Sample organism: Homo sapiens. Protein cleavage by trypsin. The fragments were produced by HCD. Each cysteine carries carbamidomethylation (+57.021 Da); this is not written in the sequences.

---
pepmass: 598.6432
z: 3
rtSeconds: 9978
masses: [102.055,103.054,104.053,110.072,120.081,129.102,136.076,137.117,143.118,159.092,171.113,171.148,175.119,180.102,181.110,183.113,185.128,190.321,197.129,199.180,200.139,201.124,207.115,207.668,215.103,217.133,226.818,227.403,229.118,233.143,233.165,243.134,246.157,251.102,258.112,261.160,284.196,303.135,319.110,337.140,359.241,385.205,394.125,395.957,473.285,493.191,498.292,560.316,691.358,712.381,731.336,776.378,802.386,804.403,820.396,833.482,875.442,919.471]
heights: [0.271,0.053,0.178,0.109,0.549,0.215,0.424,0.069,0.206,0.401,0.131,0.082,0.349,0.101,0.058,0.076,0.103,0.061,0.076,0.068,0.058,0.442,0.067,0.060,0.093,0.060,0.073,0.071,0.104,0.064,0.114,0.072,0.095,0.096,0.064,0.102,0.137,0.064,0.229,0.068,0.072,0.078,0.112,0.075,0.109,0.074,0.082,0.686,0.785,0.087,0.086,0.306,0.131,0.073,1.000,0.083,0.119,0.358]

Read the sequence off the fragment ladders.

A neutral mass of 1792.908 Da follows from the precursor at m/z 598.6432 with charge 3+.

Take water plus a proton (19.018) as the start and read the y series from the C-terminus:
y1 175.119: +156.101 = R
y2 246.157: +71.038 = A
y3 359.241: +113.084 = L/I
y4 473.285: +114.044 = N
y5 560.316: +87.031 = S
y6 691.358: +131.042 = M
y7 820.396: +129.038 = E
y8 919.471: +99.075 = V
From the last y ion to the whole peptide (MH+): 874.44 = an unread stretch

For the b series, read from the N-terminus and start from a proton (1.007):
b2 171.113: +170.106 = tentatively A + V, or G + L/I, order unknown
b3 284.196: +113.083 = L/I
b5 498.292: +214.096 = tentatively D + V, order unknown
b7 776.378: +278.086 = tentatively D + Y, or M + M(+15.99), order unknown
b8 875.442: +99.064 = V

Result: [170.106]L[214.096][278.086]VVEMSNLAR, incomplete where a mass is shown. I and L are not distinguished.

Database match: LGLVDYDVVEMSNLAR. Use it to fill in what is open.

170.106 Da is LG, whose residues add up to 170.106.
214.096 Da is VD, whose residues add up to 214.095.
278.086 Da is YD, whose residues add up to 278.090.
Calculated mass 1792.903 Da; observed 1792.908 Da.

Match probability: 0.99
Fragment ions: Imm-E at 102.055, Imm-M at 104.053, Imm-Y at 136.076, a2 at 143.118, b2 at 171.113, y1 at 175.119, internal-LA at 185.128, internal-VE-CO at 201.124, internal-VD at 215.103, internal-VE at 229.118, y2 at 246.157, b3 at 284.196, y3 at 359.241, internal-DYD at 394.125, y4 at 473.285, internal-VDYD at 493.191, b5 at 498.292, y5 at 560.316, y6 at 691.358, b7 at 776.378, y7-H2O at 802.386, y7 at 820.396, b8 at 875.442, y8 at 919.471